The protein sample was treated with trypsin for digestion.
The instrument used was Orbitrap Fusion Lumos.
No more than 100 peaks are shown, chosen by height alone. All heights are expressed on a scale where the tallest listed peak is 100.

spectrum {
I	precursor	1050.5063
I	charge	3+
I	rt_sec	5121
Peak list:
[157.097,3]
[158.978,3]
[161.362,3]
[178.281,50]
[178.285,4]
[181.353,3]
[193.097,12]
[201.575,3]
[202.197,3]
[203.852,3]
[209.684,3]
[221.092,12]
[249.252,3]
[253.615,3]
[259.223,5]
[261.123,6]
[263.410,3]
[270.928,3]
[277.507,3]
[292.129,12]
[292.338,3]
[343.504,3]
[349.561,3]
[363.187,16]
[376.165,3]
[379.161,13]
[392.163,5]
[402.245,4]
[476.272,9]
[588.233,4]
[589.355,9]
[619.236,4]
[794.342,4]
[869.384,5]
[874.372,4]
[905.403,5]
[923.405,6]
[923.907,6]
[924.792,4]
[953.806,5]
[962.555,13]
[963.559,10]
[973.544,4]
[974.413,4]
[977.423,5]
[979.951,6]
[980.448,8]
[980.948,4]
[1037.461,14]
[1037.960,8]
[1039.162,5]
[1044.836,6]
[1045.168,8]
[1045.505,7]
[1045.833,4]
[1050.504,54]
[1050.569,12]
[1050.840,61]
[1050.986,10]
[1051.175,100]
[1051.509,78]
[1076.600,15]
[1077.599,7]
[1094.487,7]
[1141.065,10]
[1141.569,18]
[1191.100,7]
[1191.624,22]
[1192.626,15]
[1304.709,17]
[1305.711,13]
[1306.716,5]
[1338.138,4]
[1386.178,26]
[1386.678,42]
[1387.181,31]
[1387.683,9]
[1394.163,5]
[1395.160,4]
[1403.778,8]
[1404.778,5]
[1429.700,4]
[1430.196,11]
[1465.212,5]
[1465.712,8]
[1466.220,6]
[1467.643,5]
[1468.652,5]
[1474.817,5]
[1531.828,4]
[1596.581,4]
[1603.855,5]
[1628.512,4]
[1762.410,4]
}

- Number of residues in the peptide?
  Residues: 28.

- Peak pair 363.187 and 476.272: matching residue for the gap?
  The separation is 113.085, consistent with leucine or isoleucine (L/I) at residue mass 113.084.

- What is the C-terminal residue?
  Lysine, symbol K.

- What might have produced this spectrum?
  GYASPYMVTDSDKMEAVLDNPYILITDK 0.99

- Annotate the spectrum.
  1051.175,prec^3 M+2
1051.509,prec^3 M+3
1050.840,prec^3 M+1
1050.504,prec^3
1386.678,y24^2 M+1
1387.181,y24^2 M+2
1386.178,y24^2
1191.624,y10
1141.569,y20^2 M+1
1304.709,y11
363.187,y3
1192.626,y10 M+1
1076.600,y9
1037.461,b19^2
962.555,y8
379.161,b4
1305.711,y11 M+1
193.097,a2
292.129,b3
221.092,b2
1430.196,y25^2 M+1
963.559,y8 M+1
1141.065,y20^2
589.355,y5
1387.683,y24^2 M+3
476.272,y4
1045.168,prec-NH3^3 M+1
1465.712,y26^2 M+1
1403.778,y12
1037.960,b19^2 M+1
980.448,b18^2 M+1
1094.487,b20^2
1077.599,y9 M+1
1045.505,prec-NH3^3 M+2
923.405,b17^2
923.907,b17^2 M+1
1044.836,prec-NH3^3
979.951,b18^2
261.123,int. PY
1466.220,y26^2 M+2
869.384,b8
1465.212,y26^2
392.163,int. PYM
1394.163,b25^2
1306.716,y11 M+2
1603.855,y14
1474.817,y13
1404.778,y12 M+1
1429.700,y25^2
980.948,b18^2 M+2
1045.833,prec-NH3^3 M+3

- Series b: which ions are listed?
  b2, b3, b4, b8, b17, b18, b19, b20 and b25.

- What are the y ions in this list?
  y3, y4, y5, y8, y9, y10, y11, y12, y13, y14, y20, y24, y25 and y26.

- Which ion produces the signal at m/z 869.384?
  m/z 869.384 corresponds to b8, i.e. the first 8 residues (GYASPYMV), charge 1+.